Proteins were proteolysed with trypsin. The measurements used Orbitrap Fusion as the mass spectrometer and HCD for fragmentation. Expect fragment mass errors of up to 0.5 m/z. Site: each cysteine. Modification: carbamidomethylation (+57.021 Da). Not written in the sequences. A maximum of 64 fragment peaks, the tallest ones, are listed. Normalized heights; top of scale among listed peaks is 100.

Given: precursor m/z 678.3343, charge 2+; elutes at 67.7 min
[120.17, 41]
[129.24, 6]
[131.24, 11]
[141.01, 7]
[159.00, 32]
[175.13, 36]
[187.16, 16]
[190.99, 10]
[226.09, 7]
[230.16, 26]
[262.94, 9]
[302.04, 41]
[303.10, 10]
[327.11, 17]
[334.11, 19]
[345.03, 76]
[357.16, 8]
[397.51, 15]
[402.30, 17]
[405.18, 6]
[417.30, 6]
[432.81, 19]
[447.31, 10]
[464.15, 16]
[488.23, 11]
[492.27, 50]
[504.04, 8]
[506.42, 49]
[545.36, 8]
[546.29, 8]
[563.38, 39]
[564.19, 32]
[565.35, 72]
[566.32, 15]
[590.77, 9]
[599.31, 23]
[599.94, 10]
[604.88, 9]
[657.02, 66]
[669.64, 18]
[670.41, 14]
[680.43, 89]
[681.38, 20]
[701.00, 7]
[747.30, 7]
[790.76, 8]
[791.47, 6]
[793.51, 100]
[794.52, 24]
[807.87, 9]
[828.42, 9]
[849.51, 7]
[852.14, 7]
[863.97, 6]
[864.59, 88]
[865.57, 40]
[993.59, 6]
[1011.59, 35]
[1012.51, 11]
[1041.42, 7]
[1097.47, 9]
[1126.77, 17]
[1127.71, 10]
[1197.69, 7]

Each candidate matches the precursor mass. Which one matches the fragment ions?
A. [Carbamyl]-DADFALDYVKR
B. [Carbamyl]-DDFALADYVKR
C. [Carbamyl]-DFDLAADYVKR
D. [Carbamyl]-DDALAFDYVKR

A
The matched b and y ions number 21 for A, 13 for B, 10 for C and 12 for D.

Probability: 85%
What each peak is: y1 (175.13) | y3 (402.30) | y4 (565.35) | y5 (680.43) | y6 (793.51) | y6²⁺ (397.51) | y7 (864.59) | y7²⁺ (432.81) | y8 (1011.59) | y8²⁺ (506.42) | y9 (1126.77) | y10 (1197.69) | y10²⁺ (599.31) | b1 (159.00) | b2 (230.16) | b3 (345.03) | b4 (492.27) | b5 (563.38) | b7 (791.47) | y8-H2O (993.59) | b3-H2O (327.11) | b5-H2O (545.36) | b5-NH3 (546.29) | a4 (464.15) | precursor-H2O²⁺ (669.64) | imm. F (120.17) | y4 13C (566.32) | y5 13C (681.38) | y6 13C (794.52) | y7 13C (865.57) | y8 13C (1012.51) | y9 13C (1127.71)